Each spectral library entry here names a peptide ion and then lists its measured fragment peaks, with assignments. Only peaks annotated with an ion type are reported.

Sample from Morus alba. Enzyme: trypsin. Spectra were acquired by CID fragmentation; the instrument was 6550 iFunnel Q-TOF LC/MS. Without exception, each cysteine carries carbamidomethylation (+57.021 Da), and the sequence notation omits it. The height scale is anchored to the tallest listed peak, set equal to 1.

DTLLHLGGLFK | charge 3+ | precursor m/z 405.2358
74.060; 0.074 = y1²⁺ / 84.080; 0.102 = Imm-K-NH3 / 86.095; 0.686 = Imm-L/I / 88.038; 0.457 = a1 / 110.071; 0.279 = Imm-H
189.087; 0.633 = a2 / 199.073; 0.115 = b2-H2O / 217.079; 0.488 = b2 / 251.148; 0.066 = internal LH / 294.177; 0.101 = y2
312.151; 0.098 = b3-H2O / 347.201; 0.054 = b6²⁺ / 364.233; 0.247 = internal LLH / 386.229; 0.529 = y7²⁺ / 399.234; 0.354 = p-H2O³⁺
399.563; 0.192 = p-NH3³⁺ / 442.770; 1.000 = y8²⁺ / 499.313; 0.814 = y9²⁺ / 521.307; 0.154 = y5 / 634.393; 0.284 = y6
771.442; 0.135 = y7
Reliability: 99%

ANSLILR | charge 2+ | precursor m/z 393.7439
86.094; 0.558 = Imm-L/I / 169.061; 0.215 = b2-NH3 / 175.118; 0.469 = y1 / 186.087; 0.679 = b2 / 288.200; 0.420 = y2
292.197; 0.393 = y5-H2O²⁺ / 369.175; 0.244 = b4-NH3 / 384.739; 0.701 = p-H2O²⁺ / 385.224; 0.179 = p-NH3²⁺ / 401.283; 0.820 = y3
514.371; 0.144 = y4 / 601.404; 1.000 = y5 / 715.451; 0.167 = y6
Reliability: 99%